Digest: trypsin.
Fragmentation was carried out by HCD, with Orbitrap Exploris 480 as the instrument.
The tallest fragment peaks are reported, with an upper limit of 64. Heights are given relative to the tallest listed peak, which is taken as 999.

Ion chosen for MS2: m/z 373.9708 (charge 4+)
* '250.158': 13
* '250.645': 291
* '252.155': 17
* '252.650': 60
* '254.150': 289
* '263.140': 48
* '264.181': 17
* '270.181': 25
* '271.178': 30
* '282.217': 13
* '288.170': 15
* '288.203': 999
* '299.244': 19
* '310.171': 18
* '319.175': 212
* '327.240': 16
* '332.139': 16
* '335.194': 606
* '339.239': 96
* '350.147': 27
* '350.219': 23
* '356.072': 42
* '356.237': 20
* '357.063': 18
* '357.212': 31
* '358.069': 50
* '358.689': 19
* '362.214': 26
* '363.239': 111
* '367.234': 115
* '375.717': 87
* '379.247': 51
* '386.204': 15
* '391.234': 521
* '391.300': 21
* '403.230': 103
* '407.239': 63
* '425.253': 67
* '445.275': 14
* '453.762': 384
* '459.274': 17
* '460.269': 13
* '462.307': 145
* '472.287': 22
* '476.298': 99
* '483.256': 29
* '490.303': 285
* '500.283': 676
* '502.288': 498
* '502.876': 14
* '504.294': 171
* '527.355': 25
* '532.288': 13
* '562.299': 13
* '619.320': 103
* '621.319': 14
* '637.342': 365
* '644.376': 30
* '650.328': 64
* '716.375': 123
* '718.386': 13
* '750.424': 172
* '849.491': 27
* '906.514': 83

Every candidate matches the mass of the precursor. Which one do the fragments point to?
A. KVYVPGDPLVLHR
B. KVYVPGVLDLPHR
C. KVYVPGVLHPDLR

Selected: C, KVYVPGVLHPDLR. Matched b and y ions stand at 9 for A, 13 for B and 17 for C.

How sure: firm
Peak assignments: 288.203: y2 | 500.283: y4 | 335.194: y9^3 | 391.234: b3 | 502.288: y9^2 | 453.762: y8^2 | 637.342: y5 | 250.645: y4^2 | 254.150: int VPG | 490.303: b4 | 319.175: y5^2 | 750.424: y6 | 504.294: int PGVLH | 462.307: a4 | 367.234: int PGVL | 363.239: a3 | 403.230: y3 | 375.717: y6^2 | 906.514: y8 | 425.253: y7^2 | 407.239: int GVLH | 263.140: int VY | 271.178: y2-NH3 | 644.376: b6 | 483.256: y4-NH3 | 350.147: int HPD | 849.491: y7 | 270.181: int GVL | 350.219: int VLH | 472.287: b4-H2O | 310.171: y5-H2O^2 | 386.204: y3-NH3